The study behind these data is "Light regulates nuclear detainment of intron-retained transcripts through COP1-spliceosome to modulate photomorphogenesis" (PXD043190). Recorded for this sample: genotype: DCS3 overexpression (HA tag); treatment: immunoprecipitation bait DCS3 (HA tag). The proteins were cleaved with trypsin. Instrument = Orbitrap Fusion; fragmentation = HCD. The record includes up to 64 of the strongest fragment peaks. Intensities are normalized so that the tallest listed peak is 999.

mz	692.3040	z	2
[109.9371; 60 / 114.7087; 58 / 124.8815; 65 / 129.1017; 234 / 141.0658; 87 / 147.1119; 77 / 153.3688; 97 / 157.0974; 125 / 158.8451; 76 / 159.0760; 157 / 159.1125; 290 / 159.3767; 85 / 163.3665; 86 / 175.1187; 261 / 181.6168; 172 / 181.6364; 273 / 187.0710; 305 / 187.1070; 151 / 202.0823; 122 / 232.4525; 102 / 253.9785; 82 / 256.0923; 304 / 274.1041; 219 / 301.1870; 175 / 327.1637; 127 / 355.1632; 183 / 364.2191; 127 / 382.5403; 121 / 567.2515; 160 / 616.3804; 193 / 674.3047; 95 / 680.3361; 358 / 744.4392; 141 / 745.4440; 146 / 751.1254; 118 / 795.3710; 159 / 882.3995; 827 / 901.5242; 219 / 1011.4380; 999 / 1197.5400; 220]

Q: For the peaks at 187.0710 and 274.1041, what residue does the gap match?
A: Subtraction gives 87.0331, which matches the residue mass of serine (S) (87.0320).

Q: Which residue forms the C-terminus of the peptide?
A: Residue: arginine (R).

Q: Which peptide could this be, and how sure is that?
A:
#1 GESVESDINYDR (99%)

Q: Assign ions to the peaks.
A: a2 159.0760, internal SV-CO 159.1125, y1 175.1187, b2 187.0710, internal SV 187.1070, b3-H2O 256.0923, b3 274.1041, b4-H2O 355.1632, y4 567.2515, y5 680.3361, y6 795.3710, y7 882.3995, y8 1011.4380, y10 1197.5400